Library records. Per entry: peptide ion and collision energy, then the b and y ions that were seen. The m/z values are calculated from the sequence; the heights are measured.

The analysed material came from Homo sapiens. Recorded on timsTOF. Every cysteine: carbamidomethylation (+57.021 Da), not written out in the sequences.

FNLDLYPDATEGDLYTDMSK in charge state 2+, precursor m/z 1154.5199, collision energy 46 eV
234.145 = 0.21 [y2]
262.119 = 0.49 [b2]
365.185 = 0.42 [y3]
375.203 = 0.24 [b3]
480.212 = 0.15 [y4]
490.230 = 0.43 [b4]
581.260 = 0.57 [y5]
603.314 = 0.36 [b5]
744.323 = 1.00 [y6]
766.377 = 0.86 [b6]
857.407 = 0.26 [y7]
972.434 = 0.17 [y8]
978.457 = 0.28 [b8]
1029.456 = 0.34 [y9]
1049.494 = 0.17 [b9]
1150.542 = 0.27 [b10]
1158.498 = 0.24 [y10]
1259.546 = 0.28 [y11]
1279.584 = 0.14 [b11]
1330.583 = 0.43 [y12]
1542.663 = 0.18 [y14]

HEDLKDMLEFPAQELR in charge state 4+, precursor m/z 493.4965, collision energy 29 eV
288.203 = 0.23 [y2]
357.201 = 1.00 [y6++]
491.737 = 0.61 [b8++]
545.304 = 0.96 [y4]
556.258 = 0.80 [b9++]
616.341 = 0.30 [y5]
617.318 = 0.37 [y10++]
623.315 = 0.38 [b5]
713.394 = 0.19 [y6]
738.342 = 0.29 [b6]
860.462 = 0.16 [y7]

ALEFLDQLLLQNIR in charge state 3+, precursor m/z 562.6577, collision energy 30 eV
288.203 = 0.80 [y2]
314.171 = 0.95 [b3]
402.246 = 0.96 [y3]
461.239 = 0.43 [b4]
530.305 = 0.64 [y4]
574.324 = 0.68 [b5]
643.389 = 0.81 [y5]
689.350 = 0.49 [b6]
756.473 = 1.00 [y6]
817.409 = 0.23 [b7]
869.557 = 0.43 [y7]
930.493 = 0.31 [b8]
997.615 = 0.38 [y8]
1043.577 = 0.33 [b9]
1112.642 = 0.37 [y9]